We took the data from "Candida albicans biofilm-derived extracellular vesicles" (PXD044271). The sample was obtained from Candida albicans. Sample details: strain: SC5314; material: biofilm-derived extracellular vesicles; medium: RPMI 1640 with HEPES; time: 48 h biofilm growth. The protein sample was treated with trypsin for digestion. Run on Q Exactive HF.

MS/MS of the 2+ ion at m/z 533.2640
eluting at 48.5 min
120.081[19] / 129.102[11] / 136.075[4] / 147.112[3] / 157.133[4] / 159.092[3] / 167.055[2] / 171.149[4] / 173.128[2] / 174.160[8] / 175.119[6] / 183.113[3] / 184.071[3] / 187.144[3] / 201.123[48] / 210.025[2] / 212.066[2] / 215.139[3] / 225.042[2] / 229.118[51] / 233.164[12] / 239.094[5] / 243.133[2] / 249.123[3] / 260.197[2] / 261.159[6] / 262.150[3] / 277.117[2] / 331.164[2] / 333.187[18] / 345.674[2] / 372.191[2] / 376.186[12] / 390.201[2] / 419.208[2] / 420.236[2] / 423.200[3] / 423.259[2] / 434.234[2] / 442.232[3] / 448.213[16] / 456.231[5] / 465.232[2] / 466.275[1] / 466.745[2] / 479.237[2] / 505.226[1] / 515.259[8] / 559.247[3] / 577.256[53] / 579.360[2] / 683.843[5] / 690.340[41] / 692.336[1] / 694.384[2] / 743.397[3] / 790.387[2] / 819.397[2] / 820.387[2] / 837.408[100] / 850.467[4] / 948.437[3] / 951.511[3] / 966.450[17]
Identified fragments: 175.119 (y_1); 262.150 (y_2); 333.187 (y_3); 448.213 (y_4); 577.256 (y_5); 690.340 (y_6); 345.674 (y_6 2+); 837.408 (y_7); 419.208 (y_7 2+); 966.450 (y_8); 229.118 (b_2); 376.186 (b_3); 559.247 (y_5-H2O); 819.397 (y_7-H2O); 820.387 (y_7-NH3); 948.437 (y_8-H2O); 201.123 (a_2); 215.139 (LE-CO internal); 233.164 (FL-CO internal); 243.133 (LE internal); 249.123 (EF-CO internal); 261.159 (FL internal); 277.117 (EF internal); 372.191 (EFL-H2O internal); 390.201 (EFL internal); 505.226 (FLED internal); 120.081 (immonium F)
Candidate: VEFLEDASR (99%)
Modifications: none
Precursor mass error: -0.4 ppm
Share of listed intensity explained: 78%
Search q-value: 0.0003
From protein: Small ribosomal subunit protein eS28 (RPS28B, A0A1D8PQN0)
Protein positions: 30-38
Organism: Candida albicans
Measured neutral mass: 1064.513 Da